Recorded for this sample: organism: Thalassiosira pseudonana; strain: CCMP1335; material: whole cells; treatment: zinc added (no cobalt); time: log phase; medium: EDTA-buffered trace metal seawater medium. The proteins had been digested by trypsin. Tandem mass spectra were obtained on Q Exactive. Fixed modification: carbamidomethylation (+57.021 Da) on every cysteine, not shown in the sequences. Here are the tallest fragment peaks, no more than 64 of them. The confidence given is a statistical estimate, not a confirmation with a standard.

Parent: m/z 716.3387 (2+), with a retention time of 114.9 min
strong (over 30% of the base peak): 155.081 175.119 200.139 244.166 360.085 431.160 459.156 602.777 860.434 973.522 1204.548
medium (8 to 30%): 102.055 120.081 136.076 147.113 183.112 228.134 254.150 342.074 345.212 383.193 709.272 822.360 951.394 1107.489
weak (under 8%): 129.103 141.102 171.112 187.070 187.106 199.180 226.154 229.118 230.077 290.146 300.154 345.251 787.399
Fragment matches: y1 +R (175.119) | y2 +D (290.146) | y5 +CCV (709.272) | y6 +L (822.360) | y7 +E (951.394) | y9 +GV (1107.489) | y10 +P (1204.548) | y10++ (602.777) | b2 +NL (228.134) | a2 (200.139) | internal PG (155.081) | internal VE (229.118) | internal PGV (254.150) | internal PGVE (383.193) | imm E (102.055)
Top candidate: NLPGVELCCVDR
How sure: confident
Chemical formula: C58H98N18O20S2 | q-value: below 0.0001 | Neutral mass: 1430.663 Da | Order not fixed by the main ion series: N1-L2, G4-V5, C8-V10